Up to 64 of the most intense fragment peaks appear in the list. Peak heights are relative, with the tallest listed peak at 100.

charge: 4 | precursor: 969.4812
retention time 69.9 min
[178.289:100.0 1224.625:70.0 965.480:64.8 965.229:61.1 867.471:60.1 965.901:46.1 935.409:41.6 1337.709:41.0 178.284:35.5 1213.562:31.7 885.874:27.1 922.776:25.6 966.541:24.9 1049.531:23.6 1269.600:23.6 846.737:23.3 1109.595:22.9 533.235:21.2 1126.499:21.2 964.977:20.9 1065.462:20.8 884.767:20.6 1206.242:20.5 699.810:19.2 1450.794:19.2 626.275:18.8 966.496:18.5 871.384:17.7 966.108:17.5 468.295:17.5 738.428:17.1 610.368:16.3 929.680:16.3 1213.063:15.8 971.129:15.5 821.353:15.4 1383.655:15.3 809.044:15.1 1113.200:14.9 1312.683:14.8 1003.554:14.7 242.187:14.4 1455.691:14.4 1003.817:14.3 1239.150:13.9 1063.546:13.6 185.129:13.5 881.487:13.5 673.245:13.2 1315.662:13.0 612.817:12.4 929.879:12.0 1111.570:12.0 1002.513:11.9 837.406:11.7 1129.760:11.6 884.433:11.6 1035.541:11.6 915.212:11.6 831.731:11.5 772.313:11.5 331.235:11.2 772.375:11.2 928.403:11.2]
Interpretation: MSMGHEVVGHWFNEEVKENLALLDE[+14.0157]VEQAAHALK [85%] or other [15%]
Modified residues: methylation on E25
Formula: C171H264N46O53S2
Calculated mass: 3873.8818 Da
Share of listed intensity explained: 65%
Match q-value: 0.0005
Protein: UPF0231 protein YacL (yacL, P0A8E6)
Protein positions: 17-50
Observed mass: 3873.896 Da
Fragment annotation: int(LA) at 185.129, y2-H2O at 242.187, y3 at 331.235, y4 at 468.295, b10++ at 533.235, y6 at 610.368, y11++ at 612.817, b11++ at 626.275, b6 at 673.245, b12++ at 699.810, y7 at 738.428, b7 at 772.313, b21+++ at 809.044, b14++ at 821.353, b22+++ at 846.737, y8 at 867.471, b8 at 871.384, b23+++ at 884.433, b23+++ iso1 at 884.767, b15++ at 885.874, b24+++ at 922.776, b9 at 928.403, b16++ at 935.409, p-H2O++++ at 964.977, p-NH3++++ at 965.229, p-NH3++++ iso1 at 965.480, y9 at 966.541, y18++ at 1003.554, b10 at 1065.462, y10 at 1109.595, b21++ at 1213.063, b21++ iso1 at 1213.562, y11 at 1224.625, y22++ at 1239.150, b22++ at 1269.600, y23++ at 1312.683, y12 at 1337.709, b24++ at 1383.655, y13 at 1450.794

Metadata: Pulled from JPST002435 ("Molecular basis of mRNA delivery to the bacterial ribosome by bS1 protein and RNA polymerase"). Organism(s): Escherichia coli. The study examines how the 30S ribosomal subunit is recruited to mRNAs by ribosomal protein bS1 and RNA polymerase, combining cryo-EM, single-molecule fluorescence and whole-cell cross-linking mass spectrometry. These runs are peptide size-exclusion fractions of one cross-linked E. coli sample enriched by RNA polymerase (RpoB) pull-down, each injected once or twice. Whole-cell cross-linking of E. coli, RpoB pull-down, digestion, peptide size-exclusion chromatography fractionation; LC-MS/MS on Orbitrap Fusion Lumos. Recorded for this sample: fraction: peptide SEC fraction 5. Proteins were proteolysed with trypsin. Recorded with HCD fragmentation (instrument: Orbitrap Fusion Lumos).